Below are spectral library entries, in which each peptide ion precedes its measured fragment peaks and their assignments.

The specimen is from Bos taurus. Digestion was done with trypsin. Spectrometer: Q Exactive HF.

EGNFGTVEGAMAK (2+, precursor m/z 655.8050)
102.055	29	a1
120.081	55	imm(F)
130.086	27	y1-NH3
143.117	21	?
154.496	22	?
186.767	23	?
201.123	29	y2-NH3
218.149	40	y2
270.144	29	?
283.103	82	b3-H2O
286.140	22	int VEG
301.113	36	b3
303.553	31	?
407.883	22	?
477.250	32	y5
606.289	54	y6
705.356	58	y7
806.405	49	y8
810.436	29	?
863.426	100	y9
1010.495	31	y10
Match confidence: high